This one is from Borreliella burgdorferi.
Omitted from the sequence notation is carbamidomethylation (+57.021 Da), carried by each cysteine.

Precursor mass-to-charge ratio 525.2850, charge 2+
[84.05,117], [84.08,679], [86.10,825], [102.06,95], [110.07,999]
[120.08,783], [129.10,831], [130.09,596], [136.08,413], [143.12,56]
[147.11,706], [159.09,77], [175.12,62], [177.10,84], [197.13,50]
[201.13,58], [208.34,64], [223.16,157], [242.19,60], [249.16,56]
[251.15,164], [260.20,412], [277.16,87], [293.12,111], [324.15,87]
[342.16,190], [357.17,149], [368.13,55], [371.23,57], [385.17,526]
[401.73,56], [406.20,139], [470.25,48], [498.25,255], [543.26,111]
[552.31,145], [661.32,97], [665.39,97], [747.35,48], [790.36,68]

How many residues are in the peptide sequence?
Length: 8 residues.

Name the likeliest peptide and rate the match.
(ac)-DNLYLELK (confidence 95%)

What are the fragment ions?
84.05 -> immonium E-H2O | 84.08 -> immonium K-NH3 | 86.10 -> immonium L/I | 102.06 -> immonium E | 129.10 -> y1-H2O | 130.09 -> y1-NH3 | 136.08 -> immonium Y | 147.11 -> y1 | 242.19 -> y2-H2O | 249.16 -> internal-LY-CO | 260.20 -> y2 | 277.16 -> internal-LY | 357.17 -> a3 | 371.23 -> y3-H2O | 385.17 -> b3 | 406.20 -> internal-YLE | 661.32 -> b5 | 665.39 -> y5 | 790.36 -> b6

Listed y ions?
y1, y2 and y5.

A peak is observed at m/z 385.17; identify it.
That's b3 at m/z 385.17, in other words the first 3 residues (DNL), charge 1+.

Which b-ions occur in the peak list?
b3, b5 and b6.

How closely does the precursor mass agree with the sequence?
Expected m/z 525.2793; deviation +10.8 ppm.